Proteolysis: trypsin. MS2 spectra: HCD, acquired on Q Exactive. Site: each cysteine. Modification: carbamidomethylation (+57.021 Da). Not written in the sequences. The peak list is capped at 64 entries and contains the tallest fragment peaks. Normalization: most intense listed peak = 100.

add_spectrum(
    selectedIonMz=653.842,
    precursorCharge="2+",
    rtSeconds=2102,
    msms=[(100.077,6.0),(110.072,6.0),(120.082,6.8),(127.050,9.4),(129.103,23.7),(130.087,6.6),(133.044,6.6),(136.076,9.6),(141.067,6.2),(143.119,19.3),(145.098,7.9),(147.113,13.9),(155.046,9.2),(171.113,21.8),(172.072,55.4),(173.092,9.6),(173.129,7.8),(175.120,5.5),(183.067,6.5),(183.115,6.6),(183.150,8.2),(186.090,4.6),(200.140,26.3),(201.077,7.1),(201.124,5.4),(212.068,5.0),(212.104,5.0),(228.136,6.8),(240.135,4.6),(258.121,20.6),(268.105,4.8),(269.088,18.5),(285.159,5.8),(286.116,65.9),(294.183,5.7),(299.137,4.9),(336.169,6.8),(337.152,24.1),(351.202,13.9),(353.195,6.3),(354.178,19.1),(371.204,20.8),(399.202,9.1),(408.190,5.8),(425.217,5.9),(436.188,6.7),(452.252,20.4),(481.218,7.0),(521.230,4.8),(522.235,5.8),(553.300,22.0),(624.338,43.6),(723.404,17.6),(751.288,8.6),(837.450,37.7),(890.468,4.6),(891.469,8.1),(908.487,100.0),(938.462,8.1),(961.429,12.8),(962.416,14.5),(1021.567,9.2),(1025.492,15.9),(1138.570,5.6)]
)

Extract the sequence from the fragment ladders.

The precursor, m/z 653.842 with charge state 2+, has neutral mass 1305.669 Da.

Starting from water plus a proton (19.018), the y series reads from the C-terminus:
y1 147.113: +128.095 = K
y2 294.183: +147.070 = F
y3 351.202: +57.019 = G
y4 452.252: +101.050 = T
y5 553.300: +101.048 = T
y6 624.338: +71.038 = A
y7 723.404: +99.066 = V
y8 837.450: +114.046 = N
y9 908.487: +71.037 = A
y10 1021.567: +113.080 = L/I
Final y -> MH+: 285.11 = a gap of unknown composition

b-ion series, N-terminus onward, starting at 1.007 (a proton):
b2 172.072: +171.065 = possibly G + N
b3 286.116: +114.044 = N
b4 399.202: +113.086 = L/I

Combined: <gap 171.065>NLANVATTGFK. These steps give only the mass of each gap. Each L may be isoleucine.

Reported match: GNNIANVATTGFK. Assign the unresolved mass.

- GN: calculated 171.064, observed 171.065
Total: 1305.668 Da calculated, 1305.669 Da from the precursor.

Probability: 0.99
Interpreted peaks:
120.082  F immonium
129.103  y1-18
130.087  y1-17
143.119  int(VA-28)
145.098  int(AT-28)
147.113  y1
155.046  b2-17
171.113  int(VA)
172.072  b2
173.092  int(AT)
186.090  int(AN)
200.140  int(NI-28)
228.136  int(NI)
258.121  a3
268.105  b3-18
269.088  b3-17
285.159  int(ANV)
286.116  b3
294.183  y2
351.202  y3
371.204  a4
399.202  b4
452.252  y4
553.300  y5
624.338  y6
723.404  y7
837.450  y8
890.468  y9-18
891.469  y9-17
908.487  y9
1021.567  y10